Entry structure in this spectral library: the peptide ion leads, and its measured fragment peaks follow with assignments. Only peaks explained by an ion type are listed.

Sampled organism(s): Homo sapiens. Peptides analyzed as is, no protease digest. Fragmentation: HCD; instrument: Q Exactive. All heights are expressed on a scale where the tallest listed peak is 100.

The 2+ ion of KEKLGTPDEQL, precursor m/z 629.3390
101.072 27 immonium Q
102.055 27 immonium E
132.102 78 y(1)
240.135 38 b(2)-H2O
242.151 31 y(2)-H2O
243.134 47 y(2)-NH3
258.144 16 b(2)
260.161 29 y(2)
470.189 21 internal PDEQ
499.766 22 b(9)++
554.784 29 b(10)-H2O++
555.278 32 b(10)-NH3++
563.789 58 b(10)++
584.255 18 y(5)-NH3
601.283 71 y(5)
620.335 54 p-H2O++
620.829 100 p-NH3++
639.378 16 b(6)-H2O
657.394 64 b(6)
998.517 51 b(9)
Reliability: 99%